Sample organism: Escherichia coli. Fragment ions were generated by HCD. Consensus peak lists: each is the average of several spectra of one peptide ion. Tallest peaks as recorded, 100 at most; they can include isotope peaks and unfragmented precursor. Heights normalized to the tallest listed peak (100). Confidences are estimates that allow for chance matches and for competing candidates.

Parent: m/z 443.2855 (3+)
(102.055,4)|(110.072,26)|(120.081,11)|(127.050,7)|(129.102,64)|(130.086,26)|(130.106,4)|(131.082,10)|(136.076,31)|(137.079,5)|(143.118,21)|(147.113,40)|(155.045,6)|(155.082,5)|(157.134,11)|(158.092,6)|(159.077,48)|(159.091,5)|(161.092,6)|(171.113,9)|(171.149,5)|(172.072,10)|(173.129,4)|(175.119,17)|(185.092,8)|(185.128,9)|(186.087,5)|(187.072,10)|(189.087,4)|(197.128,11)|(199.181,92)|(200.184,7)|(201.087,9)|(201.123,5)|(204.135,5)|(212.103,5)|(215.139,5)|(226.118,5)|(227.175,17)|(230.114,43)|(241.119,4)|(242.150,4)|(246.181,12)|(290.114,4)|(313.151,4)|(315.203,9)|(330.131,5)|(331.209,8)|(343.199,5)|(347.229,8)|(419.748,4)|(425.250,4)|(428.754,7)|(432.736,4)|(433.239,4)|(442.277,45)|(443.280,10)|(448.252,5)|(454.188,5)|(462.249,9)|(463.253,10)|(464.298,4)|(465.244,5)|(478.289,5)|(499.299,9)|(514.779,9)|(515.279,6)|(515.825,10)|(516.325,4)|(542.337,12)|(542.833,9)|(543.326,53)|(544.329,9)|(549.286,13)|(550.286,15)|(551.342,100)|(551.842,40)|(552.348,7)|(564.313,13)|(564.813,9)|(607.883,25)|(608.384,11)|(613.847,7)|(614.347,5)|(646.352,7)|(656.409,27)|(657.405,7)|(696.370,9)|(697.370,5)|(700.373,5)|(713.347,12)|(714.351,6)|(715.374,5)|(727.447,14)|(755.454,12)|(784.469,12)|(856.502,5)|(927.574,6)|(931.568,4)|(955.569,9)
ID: LIAVNRVSKTVK
Confidence in the match: 99%
Formula: C59H110N18O16 | Theoretical neutral mass: 1326.8347 Da | Bond coverage: 7 of 11 | Protein: Small ribosomal subunit protein uS5 (rpsE, P0A7W1)
Ions assigned: y1-H2O = 129.102, y1-NH3 = 130.086, y1-H2O 13C = 130.106, y1 = 147.113, a2 = 199.181, a2 13C = 200.184, b2 = 227.175, y2 = 246.181, int VSK = 315.203, y3 = 347.229, parent+++ = 443.280, y9++ = 515.825, y9++ 13C = 516.325, y10-H2O++ = 542.337, y10-H2O++ 13C = 542.833, y10++ = 551.342, y10++ 13C = 551.842, y10++ 13C2 = 552.348, y11++ = 607.883, y11++ 13C = 608.384, y8 = 931.568